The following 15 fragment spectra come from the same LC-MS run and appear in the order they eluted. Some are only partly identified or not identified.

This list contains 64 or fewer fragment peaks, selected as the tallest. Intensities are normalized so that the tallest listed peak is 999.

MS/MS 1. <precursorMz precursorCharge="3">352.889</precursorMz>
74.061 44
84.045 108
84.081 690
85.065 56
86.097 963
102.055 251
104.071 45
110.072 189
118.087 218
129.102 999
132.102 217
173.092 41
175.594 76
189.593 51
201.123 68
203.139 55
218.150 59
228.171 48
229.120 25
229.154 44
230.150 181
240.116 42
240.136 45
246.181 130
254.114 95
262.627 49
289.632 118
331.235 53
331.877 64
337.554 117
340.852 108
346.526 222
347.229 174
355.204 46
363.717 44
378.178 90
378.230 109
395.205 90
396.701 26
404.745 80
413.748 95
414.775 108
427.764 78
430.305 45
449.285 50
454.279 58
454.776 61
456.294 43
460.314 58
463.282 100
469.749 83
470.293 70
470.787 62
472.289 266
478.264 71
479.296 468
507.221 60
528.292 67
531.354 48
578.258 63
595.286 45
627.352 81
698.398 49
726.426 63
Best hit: VERNKVKAL (0.99)
Mods: none
Monoisotopic mass: 1055.6451 Da
Share of listed intensity explained: 45%
Observed mass: 1055.645 Da
What each peak is: y1 at 132.102, y2 at 203.139, y3 at 331.235, y4 at 430.305, y7^2 at 414.775, y8^2 at 479.296, b2 at 229.120, b5 at 627.352, b6 at 726.426, b6^2 at 363.717, b7^2 at 427.764, b8^2 at 463.282, y8-H2O^2 at 470.293, y8-NH3^2 at 470.787, b6-NH3^2 at 355.204, b8-H2O^2 at 454.279, a2 at 201.123, int(ERNK) at 528.292, immonium E-H2O at 84.045, immonium K-NH3 at 84.081, immonium L/I at 86.097, immonium E at 102.055, b8-H2O^2 isotope at 454.776
Probable second peptide in the scan: KEHEAITKV [z=3] - y1 at 118.087, y2 at 246.181, y3 at 347.229, b3 at 395.205, y4 at 460.314, y5 at 531.354, b5 at 595.286

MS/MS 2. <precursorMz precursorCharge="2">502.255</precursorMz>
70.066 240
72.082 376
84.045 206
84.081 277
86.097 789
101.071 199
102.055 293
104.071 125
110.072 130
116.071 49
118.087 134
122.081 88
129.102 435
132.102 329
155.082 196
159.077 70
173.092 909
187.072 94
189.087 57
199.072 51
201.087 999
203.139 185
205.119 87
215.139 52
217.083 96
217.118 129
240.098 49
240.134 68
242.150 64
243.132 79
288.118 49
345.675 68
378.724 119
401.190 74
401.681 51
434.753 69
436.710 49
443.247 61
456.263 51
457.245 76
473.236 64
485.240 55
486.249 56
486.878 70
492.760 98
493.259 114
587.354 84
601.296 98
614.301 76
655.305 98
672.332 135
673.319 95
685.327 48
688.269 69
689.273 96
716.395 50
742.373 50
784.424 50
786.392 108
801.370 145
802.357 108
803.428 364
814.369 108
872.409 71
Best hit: AESEKQQAL (0.99)
Mods: none
Monoisotopic mass: 1002.4982 Da
Share of listed intensity explained: 59%
Observed mass: 1002.495 Da
What each peak is: y1 at 132.102, y2 at 203.139, y5 at 587.354, y6 at 716.395, y7 at 803.428, b2 at 201.087, b3 at 288.118, b6 at 673.319, b7 at 801.370, b7^2 at 401.190, b8 at 872.409, b8^2 at 436.710, y7-NH3 at 786.392, b6-H2O at 655.305, a2 at 173.092, prec-H2O^2 at 493.259, int(ES-CO) at 189.087, int(ES-H2O) at 199.072, int(ES) at 217.083, int(SEKQ) at 473.236, immonium E-H2O at 84.045, immonium K-NH3 at 84.081, immonium L/I at 86.097, immonium Q at 101.071, immonium E at 102.055

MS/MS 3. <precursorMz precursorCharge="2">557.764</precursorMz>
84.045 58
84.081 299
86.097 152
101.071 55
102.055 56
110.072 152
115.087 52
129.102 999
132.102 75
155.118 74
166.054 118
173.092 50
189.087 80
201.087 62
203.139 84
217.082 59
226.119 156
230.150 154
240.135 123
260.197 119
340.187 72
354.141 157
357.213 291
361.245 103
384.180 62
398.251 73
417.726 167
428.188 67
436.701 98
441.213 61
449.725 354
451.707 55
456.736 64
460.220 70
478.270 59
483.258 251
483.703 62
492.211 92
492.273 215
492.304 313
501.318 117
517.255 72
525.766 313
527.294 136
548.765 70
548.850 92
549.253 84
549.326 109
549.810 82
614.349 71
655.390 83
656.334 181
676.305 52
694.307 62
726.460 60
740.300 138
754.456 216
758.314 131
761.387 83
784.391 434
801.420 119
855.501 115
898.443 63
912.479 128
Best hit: SEHM(ox)KEPQL (0.99)
Mods: oxidation on M4
Monoisotopic mass: 1113.5125 Da
Share of listed intensity explained: 40%
Observed mass: 1113.513 Da
What each peak is: y1 at 132.102, y3 at 357.213, y5 at 614.349, y6 at 761.387, y7 at 898.443, y7^2 at 449.725, b2 at 217.082, b3 at 354.141, b6 at 758.314, b7^2 at 428.188, b8^2 at 492.211, y3-NH3 at 340.187, y7-CH4SO^2 at 417.726, y7-NH3^2 at 441.213, b6-H2O at 740.300, b8-NH3^2 at 483.703, a2 at 189.087, prec-CH4SO^2 at 525.766, prec-NH3^2 at 549.253, int(KEPQ) at 483.258, immonium E-H2O at 84.045, immonium K-NH3 at 84.081, immonium L/I at 86.097, immonium Q at 101.071, immonium E at 102.055, immonium H at 110.072
Probable second peptide in the scan: REIQKVTKL [z=2] - y2 at 260.197, y3 at 361.245, b4 at 527.294, b5 at 655.390, b6 at 754.456, b7 at 855.501

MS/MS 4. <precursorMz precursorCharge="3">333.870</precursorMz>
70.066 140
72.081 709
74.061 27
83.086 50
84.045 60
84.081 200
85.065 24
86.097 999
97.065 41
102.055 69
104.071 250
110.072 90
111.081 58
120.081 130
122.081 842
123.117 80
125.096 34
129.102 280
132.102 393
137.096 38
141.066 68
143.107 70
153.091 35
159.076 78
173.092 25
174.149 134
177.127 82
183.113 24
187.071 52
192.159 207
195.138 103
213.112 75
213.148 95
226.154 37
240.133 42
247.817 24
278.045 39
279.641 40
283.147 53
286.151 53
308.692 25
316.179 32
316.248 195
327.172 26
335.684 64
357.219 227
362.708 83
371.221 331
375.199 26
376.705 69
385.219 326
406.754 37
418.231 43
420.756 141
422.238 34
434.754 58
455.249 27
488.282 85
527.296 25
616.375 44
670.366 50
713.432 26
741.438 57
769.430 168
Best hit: KERAQGVVL (0.90)
Mods: none
Monoisotopic mass: 998.5873 Da
Share of listed intensity explained: 41%
Observed mass: 998.588 Da
What each peak is: y1 at 132.102, b6 at 670.366, b6^2 at 335.684, b7 at 769.430, b7^2 at 385.219, b8^2 at 434.754, b2-H2O at 240.133, b6-NH3^2 at 327.172, b7-NH3^2 at 376.705, a7 at 741.438, immonium V at 72.081, immonium E-H2O at 84.045, immonium K-NH3 at 84.081, immonium L/I at 86.097, immonium E at 102.055

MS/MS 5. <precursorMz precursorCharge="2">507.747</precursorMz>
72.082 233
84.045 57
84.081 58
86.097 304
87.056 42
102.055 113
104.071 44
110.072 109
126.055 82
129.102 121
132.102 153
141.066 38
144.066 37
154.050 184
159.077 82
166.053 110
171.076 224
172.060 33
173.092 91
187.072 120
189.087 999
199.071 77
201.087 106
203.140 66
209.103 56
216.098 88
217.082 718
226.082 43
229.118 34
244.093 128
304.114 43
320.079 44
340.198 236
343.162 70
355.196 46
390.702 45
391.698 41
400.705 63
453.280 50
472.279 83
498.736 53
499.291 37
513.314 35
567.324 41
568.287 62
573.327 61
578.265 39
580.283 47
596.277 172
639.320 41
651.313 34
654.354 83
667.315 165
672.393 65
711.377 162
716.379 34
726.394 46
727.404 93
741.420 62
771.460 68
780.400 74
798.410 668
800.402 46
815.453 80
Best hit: SESGSNLHAL (0.99)
Mods: none
Monoisotopic mass: 1013.4778 Da
Share of listed intensity explained: 55%
Observed mass: 1013.479 Da
What each peak is: y1 at 132.102, y2 at 203.140, y3 at 340.198, y4 at 453.280, y5 at 567.324, y6 at 654.354, y7 at 711.377, y8 at 798.410, b2 at 217.082, b3 at 304.114, y8-H2O at 780.400, y8-H2O^2 at 390.702, b2-H2O at 199.071, a2 at 189.087, prec-H2O^2 at 498.736, int(HA) at 209.103, immonium E-H2O at 84.045, immonium L/I at 86.097, immonium N at 87.056, immonium E at 102.055, immonium H at 110.072

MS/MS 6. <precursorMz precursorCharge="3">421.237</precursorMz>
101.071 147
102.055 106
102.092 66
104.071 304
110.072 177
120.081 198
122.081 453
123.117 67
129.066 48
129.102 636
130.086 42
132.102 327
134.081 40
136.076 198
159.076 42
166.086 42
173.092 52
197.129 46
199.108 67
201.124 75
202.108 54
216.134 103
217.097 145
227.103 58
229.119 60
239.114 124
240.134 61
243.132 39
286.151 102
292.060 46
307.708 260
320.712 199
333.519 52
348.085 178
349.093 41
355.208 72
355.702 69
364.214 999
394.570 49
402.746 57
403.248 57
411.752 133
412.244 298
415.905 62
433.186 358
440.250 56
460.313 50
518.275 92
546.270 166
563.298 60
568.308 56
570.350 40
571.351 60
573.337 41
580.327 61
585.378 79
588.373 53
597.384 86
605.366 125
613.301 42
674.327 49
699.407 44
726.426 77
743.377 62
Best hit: REM(ox)LQQSKIL (0.99)
Mods: oxidation on M3
Monoisotopic mass: 1260.6860 Da
Share of listed intensity explained: 20%
Observed mass: 1260.689 Da
What each peak is: y1 at 132.102, y4 at 460.313, y5 at 588.373, b2 at 286.151, b3 at 433.186, b3^2 at 217.097, b4 at 546.270, b5 at 674.327, y6-NH3 at 699.407, a4 at 518.275, immonium Q at 101.071, immonium E at 102.055

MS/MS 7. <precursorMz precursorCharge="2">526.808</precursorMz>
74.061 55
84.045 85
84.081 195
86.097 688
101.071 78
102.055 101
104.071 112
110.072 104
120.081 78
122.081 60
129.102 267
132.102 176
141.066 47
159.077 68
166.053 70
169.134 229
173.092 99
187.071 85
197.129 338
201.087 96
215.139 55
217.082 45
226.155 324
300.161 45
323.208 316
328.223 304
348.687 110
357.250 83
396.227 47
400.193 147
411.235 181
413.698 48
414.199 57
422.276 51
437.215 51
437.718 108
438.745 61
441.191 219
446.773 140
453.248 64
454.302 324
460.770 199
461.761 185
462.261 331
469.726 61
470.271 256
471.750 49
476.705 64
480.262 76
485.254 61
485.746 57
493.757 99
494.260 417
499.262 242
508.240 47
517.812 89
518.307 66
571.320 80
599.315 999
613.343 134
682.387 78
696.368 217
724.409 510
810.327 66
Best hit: REIAEPPKI (0.98)
Mods: none
Monoisotopic mass: 1051.6026 Da
Share of listed intensity explained: 37%
Observed mass: 1051.601 Da
What each peak is: y1 at 132.102, y3 at 357.250, y4 at 454.302, b4 at 470.271, b5 at 599.315, b5^2 at 300.161, b6 at 696.368, b6^2 at 348.687, b4-NH3 at 453.248, a5 at 571.320, int(PPK) at 323.208, immonium E-H2O at 84.045, immonium K-NH3 at 84.081, immonium L/I at 86.097, immonium E at 102.055

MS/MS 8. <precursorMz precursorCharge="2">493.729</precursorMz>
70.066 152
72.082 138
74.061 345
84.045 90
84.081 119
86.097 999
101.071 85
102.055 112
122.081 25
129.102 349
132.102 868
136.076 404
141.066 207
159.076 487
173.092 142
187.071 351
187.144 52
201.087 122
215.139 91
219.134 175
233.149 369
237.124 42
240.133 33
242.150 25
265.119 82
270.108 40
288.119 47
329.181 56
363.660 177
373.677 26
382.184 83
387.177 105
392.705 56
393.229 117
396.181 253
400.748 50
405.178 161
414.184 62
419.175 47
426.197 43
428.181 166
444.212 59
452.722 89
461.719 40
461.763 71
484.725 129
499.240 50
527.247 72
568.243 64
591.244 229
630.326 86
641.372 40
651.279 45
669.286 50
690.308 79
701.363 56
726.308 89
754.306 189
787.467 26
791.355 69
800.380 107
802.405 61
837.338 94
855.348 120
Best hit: GEKEM(ox)YTL (0.99)
Mods: oxidation on M5
Monoisotopic mass: 985.4426 Da
Share of listed intensity explained: 66%
Observed mass: 985.443 Da
What each peak is: y1 at 132.102, y2 at 233.149, y6 at 800.380, b2 at 187.071, b4 at 444.212, b5 at 591.244, b6 at 754.306, b7 at 855.348, b7^2 at 428.181, y2-H2O at 215.139, b4-H2O at 426.197, b5-CH4SO at 527.247, b6-CH4SO at 690.308, b7-CH4SO at 791.355, b7-H2O at 837.338, b7-H2O^2 at 419.175, a2 at 159.076, a6 at 726.308, prec-H2O^2 at 484.725, int(YT-CO) at 237.124, int(YT) at 265.119, int(KEM(ox)) at 405.178, int(KEM(ox)Y) at 568.243, immonium T at 74.061, immonium E-H2O at 84.045, immonium K-NH3 at 84.081, immonium L/I at 86.097, immonium E at 102.055, immonium Y at 136.076

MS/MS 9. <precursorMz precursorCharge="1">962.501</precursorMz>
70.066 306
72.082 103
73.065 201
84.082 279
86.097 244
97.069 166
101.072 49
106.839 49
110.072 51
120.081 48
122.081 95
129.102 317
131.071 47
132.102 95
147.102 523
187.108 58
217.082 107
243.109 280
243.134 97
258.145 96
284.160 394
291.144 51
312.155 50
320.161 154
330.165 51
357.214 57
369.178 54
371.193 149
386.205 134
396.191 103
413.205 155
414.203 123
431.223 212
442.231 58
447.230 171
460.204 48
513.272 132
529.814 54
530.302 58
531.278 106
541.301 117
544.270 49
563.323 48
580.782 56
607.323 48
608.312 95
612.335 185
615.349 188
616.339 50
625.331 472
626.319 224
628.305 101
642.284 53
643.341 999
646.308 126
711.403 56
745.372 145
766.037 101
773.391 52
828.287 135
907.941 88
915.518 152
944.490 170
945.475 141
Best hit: KEQGTVPGF (0.90)
Mods: none
Monoisotopic mass: 961.4869 Da
Share of listed intensity explained: 36%
Observed mass: 961.494 Da
What each peak is: y3 at 320.161, b2 at 258.145, b3 at 386.205, b5 at 544.270, b6 at 643.341, b6-H2O at 625.331, b6-NH3 at 626.319, a6 at 615.349, prec-H2O at 944.490, prec-NH3 at 945.475, immonium P at 70.066, immonium V at 72.082, immonium K-NH3 at 84.082, immonium Q at 101.072, immonium F at 120.081

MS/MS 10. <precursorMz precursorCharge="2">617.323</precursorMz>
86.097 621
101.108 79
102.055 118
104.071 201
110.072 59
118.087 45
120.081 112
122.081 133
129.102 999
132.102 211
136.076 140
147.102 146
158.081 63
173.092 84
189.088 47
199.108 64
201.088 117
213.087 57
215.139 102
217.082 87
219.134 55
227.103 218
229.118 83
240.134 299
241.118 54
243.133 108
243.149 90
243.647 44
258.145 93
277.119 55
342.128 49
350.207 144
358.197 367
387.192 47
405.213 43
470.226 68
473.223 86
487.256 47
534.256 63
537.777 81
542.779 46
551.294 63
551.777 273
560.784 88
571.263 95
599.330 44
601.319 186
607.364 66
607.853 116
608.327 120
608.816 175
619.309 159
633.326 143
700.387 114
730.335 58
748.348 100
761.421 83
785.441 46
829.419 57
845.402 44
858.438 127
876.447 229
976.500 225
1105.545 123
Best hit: KEFEVKDPEL (0.99)
Mods: none
Monoisotopic mass: 1232.6289 Da
Share of listed intensity explained: 53%
Observed mass: 1232.631 Da
What each peak is: y1 at 132.102, y3 at 358.197, y4 at 473.223, y5 at 601.319, y6 at 700.387, y8 at 976.500, y9 at 1105.545, b2 at 258.145, b3 at 405.213, b4 at 534.256, b5 at 633.326, b6 at 761.421, b7 at 876.447, b8^2 at 487.256, b9^2 at 551.777, y2-H2O at 243.133, b2-H2O at 240.134, b2-NH3 at 241.118, b7-H2O at 858.438, a1 at 101.108, int(PE-CO) at 199.108, int(DP) at 213.087, int(PE) at 227.103, int(EV) at 229.118, int(EF) at 277.119, int(DPE) at 342.128, int(KDPE) at 470.226, immonium L/I at 86.097, immonium E at 102.055, immonium F at 120.081

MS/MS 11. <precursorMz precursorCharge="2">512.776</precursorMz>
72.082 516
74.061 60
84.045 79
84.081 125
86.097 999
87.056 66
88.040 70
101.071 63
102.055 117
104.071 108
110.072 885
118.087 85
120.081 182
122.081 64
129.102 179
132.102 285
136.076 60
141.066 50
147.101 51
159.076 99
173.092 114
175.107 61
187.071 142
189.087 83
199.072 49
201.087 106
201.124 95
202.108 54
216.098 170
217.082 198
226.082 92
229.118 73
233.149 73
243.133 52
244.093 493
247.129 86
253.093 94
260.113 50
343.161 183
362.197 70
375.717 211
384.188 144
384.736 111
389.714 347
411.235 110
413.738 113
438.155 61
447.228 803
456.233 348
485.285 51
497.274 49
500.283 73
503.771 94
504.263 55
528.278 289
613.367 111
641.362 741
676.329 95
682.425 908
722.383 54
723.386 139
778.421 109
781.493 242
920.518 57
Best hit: IDKNGIHDL (0.60); else RELELHDL (0.25)
Observed mass: 1023.537 Da
What each peak is (first sequence): y1 at 132.102, y2 at 247.129, y3 at 384.188, y4 at 497.274, y8^2 at 456.233, b2 at 229.118, b5 at 528.278, b6 at 641.362, b7 at 778.421, b7^2 at 389.714, b8^2 at 447.228, a2 at 201.124, a5 at 500.283, a6 at 613.367, prec-H2O^2 at 503.771, prec-NH3^2 at 504.263, int(HD) at 253.093, immonium K-NH3 at 84.081, immonium L/I at 86.097, immonium N at 87.056, immonium D at 88.040, immonium H at 110.072

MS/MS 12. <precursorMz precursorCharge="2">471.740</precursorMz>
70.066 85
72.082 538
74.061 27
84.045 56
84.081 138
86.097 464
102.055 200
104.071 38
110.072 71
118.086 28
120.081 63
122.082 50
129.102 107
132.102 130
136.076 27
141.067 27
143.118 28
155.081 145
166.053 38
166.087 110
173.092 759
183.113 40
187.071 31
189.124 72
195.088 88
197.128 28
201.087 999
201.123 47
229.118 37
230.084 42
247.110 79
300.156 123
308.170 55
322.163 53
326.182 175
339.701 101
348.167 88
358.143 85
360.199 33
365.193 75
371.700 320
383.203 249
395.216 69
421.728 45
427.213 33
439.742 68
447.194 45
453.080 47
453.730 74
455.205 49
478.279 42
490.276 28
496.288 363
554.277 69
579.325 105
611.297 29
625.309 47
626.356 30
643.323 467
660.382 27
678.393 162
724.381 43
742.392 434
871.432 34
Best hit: AEVM(ox)LGHGL (0.99)
Mods: oxidation on M4
Monoisotopic mass: 941.4641 Da
Share of listed intensity explained: 78%
Observed mass: 941.465 Da
What each peak is: y1 at 132.102, y2 at 189.124, y3 at 326.182, y4 at 383.203, y5 at 496.288, y6 at 643.323, y6^2 at 322.163, y7 at 742.392, y7^2 at 371.700, y8 at 871.432, b2 at 201.087, b3 at 300.156, b4 at 447.194, y3-H2O at 308.170, y4-H2O at 365.193, y6-CH4SO at 579.325, y7-CH4SO at 678.393, y7-CH4SO^2 at 339.701, y8-H2O^2 at 427.213, a2 at 173.092, prec-CH4SO^2 at 439.742, int(GH) at 195.088, int(EV-CO) at 201.123, int(EV) at 229.118, int(VM(ox)) at 247.110, int(M(ox)LGH) at 455.205, immonium V at 72.082, immonium E-H2O at 84.045, immonium L/I at 86.097, immonium E at 102.055, immonium H at 110.072

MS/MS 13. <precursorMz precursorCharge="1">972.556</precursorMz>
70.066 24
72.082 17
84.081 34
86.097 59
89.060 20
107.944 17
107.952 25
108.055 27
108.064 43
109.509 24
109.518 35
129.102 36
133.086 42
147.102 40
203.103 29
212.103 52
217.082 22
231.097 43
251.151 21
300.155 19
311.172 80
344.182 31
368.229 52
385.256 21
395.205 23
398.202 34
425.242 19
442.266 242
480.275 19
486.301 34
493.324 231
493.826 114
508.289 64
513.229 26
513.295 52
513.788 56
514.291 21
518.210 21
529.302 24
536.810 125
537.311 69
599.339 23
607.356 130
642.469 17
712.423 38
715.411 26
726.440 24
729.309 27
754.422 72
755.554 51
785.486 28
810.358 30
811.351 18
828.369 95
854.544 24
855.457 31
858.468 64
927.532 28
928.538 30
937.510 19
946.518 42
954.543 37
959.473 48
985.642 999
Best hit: KEHLVFTV (0.90)
Mods: none
Monoisotopic mass: 971.5440 Da
Share of listed intensity explained: 13%
Observed mass: 971.549 Da
What each peak is: y6 at 715.411, b3 at 395.205, b4 at 508.289, b5 at 607.356, b6 at 754.422, b7 at 855.457, prec-H2O at 954.543, immonium V at 72.082, immonium K-NH3 at 84.081, immonium L/I at 86.097

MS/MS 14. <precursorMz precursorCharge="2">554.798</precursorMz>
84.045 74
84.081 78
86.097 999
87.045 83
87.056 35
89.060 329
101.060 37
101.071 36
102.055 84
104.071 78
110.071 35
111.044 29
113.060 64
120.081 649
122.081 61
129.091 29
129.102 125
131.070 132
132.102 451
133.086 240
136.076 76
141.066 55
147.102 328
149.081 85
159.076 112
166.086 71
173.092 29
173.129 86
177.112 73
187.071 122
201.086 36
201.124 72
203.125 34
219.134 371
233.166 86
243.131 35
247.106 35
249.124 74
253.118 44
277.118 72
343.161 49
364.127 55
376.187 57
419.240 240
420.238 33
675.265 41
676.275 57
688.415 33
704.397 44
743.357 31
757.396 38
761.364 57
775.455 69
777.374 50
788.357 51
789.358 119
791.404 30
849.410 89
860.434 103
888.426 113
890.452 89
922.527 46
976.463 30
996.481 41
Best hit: GEFSDKLLSL (0.99)
Mods: none
Monoisotopic mass: 1107.5812 Da
Share of listed intensity explained: 48%
Observed mass: 1107.581 Da
What each peak is: y1 at 132.102, y2 at 219.134, y6 at 688.415, y7 at 775.455, y8 at 922.527, b2 at 187.071, b7 at 777.374, b8 at 890.452, y2-H2O at 201.124, a2 at 159.076, int(EF-CO) at 249.124, int(EF) at 277.118, immonium E-H2O at 84.045, immonium K-NH3 at 84.081, immonium L/I at 86.097, immonium E at 102.055, immonium F at 120.081

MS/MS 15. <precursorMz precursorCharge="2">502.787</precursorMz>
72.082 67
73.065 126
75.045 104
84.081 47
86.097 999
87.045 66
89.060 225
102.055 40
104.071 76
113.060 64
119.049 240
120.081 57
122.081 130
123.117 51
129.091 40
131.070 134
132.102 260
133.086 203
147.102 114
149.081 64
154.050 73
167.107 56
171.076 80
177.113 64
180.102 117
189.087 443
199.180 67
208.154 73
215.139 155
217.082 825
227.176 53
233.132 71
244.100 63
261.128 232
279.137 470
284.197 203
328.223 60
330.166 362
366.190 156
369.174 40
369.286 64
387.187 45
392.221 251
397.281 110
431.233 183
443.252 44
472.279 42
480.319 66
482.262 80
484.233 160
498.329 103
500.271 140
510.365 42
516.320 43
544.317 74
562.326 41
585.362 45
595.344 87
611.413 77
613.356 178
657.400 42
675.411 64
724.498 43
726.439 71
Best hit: SEIIGLLM(ox)L (0.99)
Mods: oxidation on M8
Monoisotopic mass: 1003.5624 Da
Share of listed intensity explained: 65%
Observed mass: 1003.559 Da
What each peak is: y1 at 132.102, y2 at 279.137, y3 at 392.221, y5 at 562.326, y6 at 675.411, b2 at 217.082, b3 at 330.166, b4 at 443.252, b5 at 500.271, b6 at 613.356, b7 at 726.439, y2-CH4SO at 215.139, y2-H2O at 261.128, y3-CH4SO at 328.223, y5-CH4SO at 498.329, y6-CH4SO at 611.413, y7-CH4SO at 724.498, b5-H2O at 482.262, b6-H2O at 595.344, a2 at 189.087, a5 at 472.279, a6 at 585.362, int(II-CO) at 199.180, int(II) at 227.176, int(IIG) at 284.197, int(IIGL) at 397.281, int(GLLM(ox)) at 431.233, immonium L/I at 86.097, immonium E at 102.055

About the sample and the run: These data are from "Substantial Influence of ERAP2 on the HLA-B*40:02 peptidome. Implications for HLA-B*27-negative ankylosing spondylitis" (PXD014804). The sample analysed here came from Homo sapiens. Conditions of this sample: strain: HMy2.C1R transfected with HLA-B*40:02; material: B lymphoblastoid cells; extract: HLA class I-bound peptides (W6/32 immunoaffinity, acid elution). No enzymatic digestion preceded the measurement of these peptides. Instrument and fragmentation method: Q Exactive, HCD.